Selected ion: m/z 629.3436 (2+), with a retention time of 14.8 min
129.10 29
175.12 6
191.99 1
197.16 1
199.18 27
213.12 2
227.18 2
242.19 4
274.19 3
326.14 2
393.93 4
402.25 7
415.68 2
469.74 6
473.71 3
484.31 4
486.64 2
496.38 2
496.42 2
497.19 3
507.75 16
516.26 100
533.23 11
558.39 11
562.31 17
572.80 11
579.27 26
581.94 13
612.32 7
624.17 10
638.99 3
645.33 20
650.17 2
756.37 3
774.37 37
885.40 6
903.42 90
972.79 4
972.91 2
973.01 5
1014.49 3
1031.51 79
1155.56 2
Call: LIKEENEQVR
How sure: 0.99
Molecular formula: C53H92N16O19
Calculated mass: 1256.6725 Da
Intensity explained: 70%
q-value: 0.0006
Species: Spironucleus salmonicida
Measured neutral mass: 1256.673 Da
Residues whose order the peaks leave open: N6-E7
Peak annotations: 516.26 = y8++; 903.42 = y7; 1031.51 = y8; 774.37 = y6; 199.18 = a2; 645.33 = y5; 507.75 = y8-NH3++; 572.80 = y9++; 402.25 = y3; 175.12 = y1; 885.40 = y7-H2O; 484.31 = b4; 242.19 = int(IK); 274.19 = y2; 756.37 = y6-H2O; 1014.49 = y8-NH3; 227.18 = b2

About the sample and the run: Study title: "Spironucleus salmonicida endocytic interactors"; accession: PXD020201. The analysed material came from Spironucleus salmonicida. The study looks at the endocytic system of Giardia lamblia and related metamonads, including clathrin heavy chain (CHC) and light chain across lineages. For Spironucleus salmonicida, HA-tagged CHC interactors were identified by native (non-cross-linked) co-immunoprecipitation, with co-IPs from non-transgenic wild-type parasites as controls. Recorded for this sample: extract: native anti-HA co-immunoprecipitation eluate. Protein digestion was performed with trypsin. Acquisition was done on Orbitrap Fusion Lumos.